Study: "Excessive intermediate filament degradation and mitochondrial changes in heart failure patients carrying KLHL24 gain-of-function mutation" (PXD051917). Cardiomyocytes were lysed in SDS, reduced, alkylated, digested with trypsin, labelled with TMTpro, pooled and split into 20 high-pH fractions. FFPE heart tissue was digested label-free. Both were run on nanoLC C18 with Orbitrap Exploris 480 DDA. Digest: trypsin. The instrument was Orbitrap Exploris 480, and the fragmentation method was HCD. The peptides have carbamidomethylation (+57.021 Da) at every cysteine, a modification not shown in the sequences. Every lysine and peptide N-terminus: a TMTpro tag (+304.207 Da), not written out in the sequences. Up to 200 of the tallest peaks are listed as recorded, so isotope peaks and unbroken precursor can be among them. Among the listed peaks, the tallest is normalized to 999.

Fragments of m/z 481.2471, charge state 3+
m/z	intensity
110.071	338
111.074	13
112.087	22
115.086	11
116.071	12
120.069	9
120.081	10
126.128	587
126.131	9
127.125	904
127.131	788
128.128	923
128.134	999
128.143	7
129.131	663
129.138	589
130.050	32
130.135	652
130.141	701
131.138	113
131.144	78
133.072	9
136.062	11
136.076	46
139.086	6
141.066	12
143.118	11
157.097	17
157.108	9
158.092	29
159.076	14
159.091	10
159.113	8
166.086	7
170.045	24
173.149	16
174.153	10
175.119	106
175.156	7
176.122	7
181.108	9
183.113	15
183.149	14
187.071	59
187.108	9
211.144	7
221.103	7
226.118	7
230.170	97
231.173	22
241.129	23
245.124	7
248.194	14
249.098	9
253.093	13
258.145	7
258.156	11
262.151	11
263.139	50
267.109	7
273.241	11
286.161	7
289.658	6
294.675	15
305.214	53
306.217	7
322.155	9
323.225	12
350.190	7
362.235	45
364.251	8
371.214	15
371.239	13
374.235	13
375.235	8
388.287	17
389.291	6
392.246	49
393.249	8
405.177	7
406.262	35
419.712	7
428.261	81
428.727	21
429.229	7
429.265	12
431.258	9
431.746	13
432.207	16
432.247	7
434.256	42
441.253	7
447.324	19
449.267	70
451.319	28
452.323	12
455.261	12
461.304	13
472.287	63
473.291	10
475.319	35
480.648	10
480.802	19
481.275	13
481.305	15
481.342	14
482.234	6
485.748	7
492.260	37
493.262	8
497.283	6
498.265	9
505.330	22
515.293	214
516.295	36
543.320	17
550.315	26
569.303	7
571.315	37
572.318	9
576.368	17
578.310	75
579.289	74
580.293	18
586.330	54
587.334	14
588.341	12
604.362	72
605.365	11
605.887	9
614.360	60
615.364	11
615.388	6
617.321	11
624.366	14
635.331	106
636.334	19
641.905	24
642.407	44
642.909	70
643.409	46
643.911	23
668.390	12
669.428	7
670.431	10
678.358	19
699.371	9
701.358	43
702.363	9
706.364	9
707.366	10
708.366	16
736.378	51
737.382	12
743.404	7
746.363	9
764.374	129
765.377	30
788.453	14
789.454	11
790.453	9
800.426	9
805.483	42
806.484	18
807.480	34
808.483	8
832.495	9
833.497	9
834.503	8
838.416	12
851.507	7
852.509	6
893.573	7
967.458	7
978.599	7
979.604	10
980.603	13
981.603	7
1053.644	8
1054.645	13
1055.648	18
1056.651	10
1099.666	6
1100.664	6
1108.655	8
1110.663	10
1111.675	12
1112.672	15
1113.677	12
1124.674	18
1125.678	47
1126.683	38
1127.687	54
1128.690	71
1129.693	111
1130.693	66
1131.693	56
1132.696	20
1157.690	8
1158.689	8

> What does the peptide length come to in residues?
Number of residues: 11.

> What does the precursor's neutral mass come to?
Mass (neutral) 1440.719 Da, computed as (m/z − 1.00728) × 3.

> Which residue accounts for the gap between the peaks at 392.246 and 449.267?
That is a gap of 57.021, so it matches glycine (G) (residue mass 57.021).

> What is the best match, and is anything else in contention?
SGEGEVSGLM[+15.9949]R
Reliability: 99%

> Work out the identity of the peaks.
mz,ion
112.087,Imm-R-NH3
126.128,tag reporter
126.131,tag reporter
127.125,tag reporter
127.131,tag reporter
128.128,tag reporter
128.134,tag reporter
128.143,tag reporter
129.131,tag reporter
129.138,tag reporter
130.135,tag reporter
130.141,tag reporter
131.138,tag reporter
131.144,tag reporter
157.108,y1-H2O
158.092,y1-NH3
175.119,y1
176.122,y1+i
258.145,int SGL
258.156,y2-CH4SO
305.214,intact tag
306.217,intact tag+i
322.155,y2
364.251,a1
371.239,y3-CH4SO
392.246,b1
393.249,b1+i
405.177,int SGLM[+15.9949]
428.261,y4-CH4SO
429.265,y4-CH4SO+i
431.258,b2-H2O
449.267,b2
492.260,y4
493.262,y4+i
515.293,y5-CH4SO
516.295,y5-CH4SO+i
550.315,a3
578.310,b3
579.289,y5
580.293,y5+i
614.360,y6-CH4SO
615.364,y6-CH4SO+i
617.321,b4-H2O
635.331,b4
636.334,b4+i
678.358,y6
736.378,a5
737.382,a5+i
743.404,y7-CH4SO
746.363,b5-H2O
764.374,b5
765.377,b5+i
800.426,y8-CH4SO
Probable co-eluting peptide: GIEHDNPISR, charge 3, m/z 481.26; its peaks: y2 262.151, y3 375.235, y4 472.287, b2 475.319, y5 586.330, b3 604.362, y6 701.358, y7 838.416, y8 967.458